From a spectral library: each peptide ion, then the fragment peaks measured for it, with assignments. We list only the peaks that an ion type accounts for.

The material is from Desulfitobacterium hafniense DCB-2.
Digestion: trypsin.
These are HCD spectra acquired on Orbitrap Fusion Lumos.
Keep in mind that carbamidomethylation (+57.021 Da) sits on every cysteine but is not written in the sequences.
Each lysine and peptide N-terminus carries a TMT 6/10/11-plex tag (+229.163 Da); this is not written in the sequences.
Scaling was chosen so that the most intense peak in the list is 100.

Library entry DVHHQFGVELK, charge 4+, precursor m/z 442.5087
102.056,9.3 imm(E)
110.072,40.5 imm(H)
120.082,11.0 imm(F)
205.099,7.7 internal FG
230.172,49.9 cleaved tag
266.127,6.7 internal HQ
345.201,16.8 b1
359.699,27.4 b4++
376.279,100.0 y1
414.723,6.1 b5-H2O++
416.275,7.2 a2
423.729,40.0 b5++
444.270,16.7 b2
489.364,37.5 y2
497.263,7.0 b6++
525.774,23.2 b7++
553.335,13.6 a3
581.330,62.4 b3
600.398,9.6 y3-H2O
618.408,7.1 y3
690.395,5.6 a4
718.390,14.4 b4
Estimated confidence: 0.99

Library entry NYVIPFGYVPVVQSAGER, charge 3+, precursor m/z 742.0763
120.082,3.7 imm(F)
136.077,45.8 imm(Y)
169.135,22.0 internal VP-CO
175.120,9.5 y1
197.130,18.5 internal VP
217.136,15.0 internal PF-CO
230.172,16.4 cleaved tag
245.131,14.4 internal PF
296.200,5.3 internal VPV
302.153,33.0 internal PFG
344.217,9.9 b1
424.260,4.2 internal PVVQ
432.224,3.6 y4
479.286,10.0 a2
507.282,37.1 b2
519.257,5.0 y5
578.355,9.8 a3
606.351,77.9 b3
647.316,11.4 y6
691.440,6.4 a4
719.436,89.0 b4
746.385,21.9 y7
845.454,6.6 y8
925.485,4.6 y9-NH3
942.508,100.0 y9
963.558,6.5 b6
1020.580,25.5 b7
1041.576,5.8 y10
1155.649,4.4 a8
1183.645,4.9 b8
1261.665,3.8 y12
Estimated confidence: 0.99

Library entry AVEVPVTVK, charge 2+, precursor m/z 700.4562
197.131,7.4 internal VP
230.172,100.0 cleaved tag
273.215,24.9 a1
301.210,51.7 b1
372.285,18.4 a2
376.280,42.5 y1
400.280,37.8 b2
475.349,14.2 y2
501.328,10.1 a3
529.324,67.9 b3
576.398,17.1 y3
600.398,9.0 a4
628.393,39.0 b4
772.520,47.0 y5
871.589,8.7 y6
Estimated confidence: 0.99

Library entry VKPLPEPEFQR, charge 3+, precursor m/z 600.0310
120.082,16.2 imm(F)
175.121,34.4 y1
199.110,16.0 internal PE-CO
227.105,34.6 internal PE
230.173,100.0 cleaved tag
276.137,7.6 internal FQ
286.154,8.0 y2-NH3
301.247,23.6 a1
329.242,25.1 b1
343.756,35.2 b2++
374.175,9.9 internal PEF
392.283,8.9 b3++
433.224,7.8 y3-NH3
448.826,48.7 b4++
450.251,26.6 y3
502.235,6.9 internal PEFQ
561.875,35.9 b6++
659.322,15.7 y5-NH3
674.924,14.4 b8++
675.425,19.0 b8++ isotope
676.349,84.5 y5
686.505,12.9 b2
735.428,11.8 y10++
735.929,20.0 y10++ isotope
868.648,8.1 a4
896.644,10.7 b4
902.446,57.0 y7
1112.585,47.4 y9
Estimated confidence: 0.99

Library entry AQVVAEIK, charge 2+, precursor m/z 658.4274
200.141,4.5 internal QV-CO
201.089,2.7 internal AE
228.137,4.3 internal QV
230.173,93.9 cleaved tag
273.215,25.5 a1
300.159,3.6 internal VAE
301.211,49.0 b1
376.281,50.3 y1
401.276,18.2 a2
429.271,100.0 b2
489.366,38.9 y2
500.346,32.4 a3
528.341,68.2 b3
599.416,8.1 a4
600.400,3.7 y3-H2O
618.411,22.6 y3
627.411,48.8 b4
649.425,2.8 parent-H2O++
649.918,5.2 parent-NH3++
689.449,42.2 y4
698.449,31.2 b5
788.518,31.5 y5
799.498,7.1 a6
827.493,42.3 b6
887.588,14.5 y6
940.579,12.4 b7
998.622,3.4 y7-NH3
1015.648,10.1 y7
Estimated confidence: 0.99

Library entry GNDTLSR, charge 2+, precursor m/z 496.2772
112.088,14.6 imm(R-NH3)
158.094,38.0 y1-NH3
175.121,86.6 y1
230.172,58.6 cleaved tag
245.127,33.0 y2-NH3
262.153,12.0 y2
401.239,18.0 b2
458.277,7.7 y4-H2O
476.287,74.1 y4
487.272,26.0 parent-H2O++
516.267,100.0 b3
599.305,13.4 b4-H2O
617.315,66.2 b4
702.406,15.2 a5
730.400,21.0 b5
817.432,13.8 b6
Estimated confidence: 0.98